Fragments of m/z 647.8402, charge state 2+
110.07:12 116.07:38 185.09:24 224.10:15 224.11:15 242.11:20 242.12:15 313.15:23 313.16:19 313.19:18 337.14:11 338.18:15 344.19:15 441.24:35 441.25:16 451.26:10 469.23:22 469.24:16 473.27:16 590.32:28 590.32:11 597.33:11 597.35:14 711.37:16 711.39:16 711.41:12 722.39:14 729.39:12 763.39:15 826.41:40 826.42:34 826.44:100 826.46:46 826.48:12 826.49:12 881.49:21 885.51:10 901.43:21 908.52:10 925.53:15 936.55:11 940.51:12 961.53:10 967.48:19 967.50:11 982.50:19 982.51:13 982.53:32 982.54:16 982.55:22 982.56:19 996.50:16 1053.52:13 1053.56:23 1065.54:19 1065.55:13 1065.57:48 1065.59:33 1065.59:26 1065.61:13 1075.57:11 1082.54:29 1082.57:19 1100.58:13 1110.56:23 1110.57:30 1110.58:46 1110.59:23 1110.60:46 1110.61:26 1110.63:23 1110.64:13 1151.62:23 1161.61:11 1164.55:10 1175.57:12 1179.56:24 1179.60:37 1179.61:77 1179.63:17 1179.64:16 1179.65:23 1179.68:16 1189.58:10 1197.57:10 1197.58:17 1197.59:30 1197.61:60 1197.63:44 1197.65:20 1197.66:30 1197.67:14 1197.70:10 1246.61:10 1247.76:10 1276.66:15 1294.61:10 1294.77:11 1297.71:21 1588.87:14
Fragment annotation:
* 116.07 = y1
* 185.09 = b2
* 224.11 = b3-H2O
* 242.11 = b3
* 313.15 = b4
* 469.24 = b6
* 590.32 = b12²⁺
* 597.33 = internal-PRTLE
* 711.37 = y6-H2O
* 722.39 = b8
* 729.39 = y6
* 826.44 = y7
* 925.53 = y8
* 982.53 = y9
* 1053.56 = y10
* 1065.57 = b11
* 1110.59 = y11
* 1151.62 = a12
* 1161.61 = b12-H2O
* 1179.61 = b12
* 1197.63 = y12
Potential peptides:
1. PSGAGVPRTLENP (prob. 0.99)
Chemical formula: C55H91N17O19 | Cleavages seen: 10 of 12 | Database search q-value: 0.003 | Protein match: Transient receptor potential cation channel subfamily V member 2 (TRPV2, Q9Y5S1) | Protein's organism: Homo sapiens | Neutral mass: 1293.666 Da | Residues the ladder does not order: T9-E11

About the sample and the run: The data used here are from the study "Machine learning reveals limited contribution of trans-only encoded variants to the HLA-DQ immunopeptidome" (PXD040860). This sample is of Homo sapiens origin. Sample details: run type: fraction series; strain: IHW09043; material: HLA-homozygous B lymphoblastoid cells; medium: RPMI with 15% fetal bovine serum and sodium pyruvate; extract: HLA-DQ-bound peptides (SPVL3 antibody affinity eluate); fraction: RP-HPLC fraction 18. Digestion protocol: none (no protease). The mass spectrometer was TripleTOF 5600.